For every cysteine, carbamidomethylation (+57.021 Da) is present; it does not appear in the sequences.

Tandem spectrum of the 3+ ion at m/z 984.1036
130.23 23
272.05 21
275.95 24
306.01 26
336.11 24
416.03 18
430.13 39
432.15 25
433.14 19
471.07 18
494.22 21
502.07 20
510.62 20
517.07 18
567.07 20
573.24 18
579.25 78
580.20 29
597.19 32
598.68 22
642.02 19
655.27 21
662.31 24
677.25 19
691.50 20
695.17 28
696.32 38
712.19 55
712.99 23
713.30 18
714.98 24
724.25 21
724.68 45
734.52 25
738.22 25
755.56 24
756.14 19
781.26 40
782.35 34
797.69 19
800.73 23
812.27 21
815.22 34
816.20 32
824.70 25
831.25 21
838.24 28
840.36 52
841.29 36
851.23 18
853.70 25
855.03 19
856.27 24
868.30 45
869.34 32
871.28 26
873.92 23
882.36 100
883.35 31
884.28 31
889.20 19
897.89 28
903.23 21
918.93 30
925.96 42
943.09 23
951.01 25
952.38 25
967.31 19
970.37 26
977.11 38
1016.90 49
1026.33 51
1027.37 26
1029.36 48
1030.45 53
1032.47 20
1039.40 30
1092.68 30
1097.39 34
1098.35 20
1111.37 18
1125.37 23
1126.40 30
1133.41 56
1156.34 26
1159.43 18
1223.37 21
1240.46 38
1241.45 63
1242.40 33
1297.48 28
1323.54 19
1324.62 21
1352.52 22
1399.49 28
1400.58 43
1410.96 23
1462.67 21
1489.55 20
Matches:
1) RNYYN[+0.9840]GVTGVDTFGTM[+15.9949]QFTSDFQER: 85%
2) RN[+0.9840]YYNGVTGVDTFGTM[+15.9949]QFTSDFQER: 15%
These differ only in where the modification sits.
Mods: deamidation on N5 and oxidation on M16; Theoretical neutral mass: 2949.2876 Da; Precursor mass error: +0.5 ppm; Matched intensity: 27%; Bond coverage: 12 of 24; Source protein: Nitrogenase protein alpha chain (nifD, O84929); Organism: Trichodesmium erythraeum; Neutral mass: 2949.289 Da; Order taken from the database: R1-Y4, G6-V7, T8-G9, T12-F13, G14-Q17, S20-D21, Q23-R25
Peak labels for the leading candidate:
b3-H2O	416.03
y3	432.15
y4	579.25
b4	597.19
b12-H2O(2+)	662.31
b5-NH3	695.17
b5	712.19
b5 13C	712.99
y6	781.26
b7-NH3	851.23
y14(2+)	856.27
b7	868.30
y7	882.36
y7 13C	883.35
b17-H2O(2+) or b8-NH3	952.38
b9	1026.33
b9 13C	1027.37
y8	1029.36
b10	1125.37
b11	1240.46
b12-H2O	1323.54
y12	1462.67

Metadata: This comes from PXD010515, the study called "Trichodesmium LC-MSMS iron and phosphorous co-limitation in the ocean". Species sampled: Trichodesmium erythraeum IMS101. The sample: strain: IMS101. Digested with trypsin. Run on Orbitrap Fusion. The fragment scans are low resolution (about ±0.5 m/z).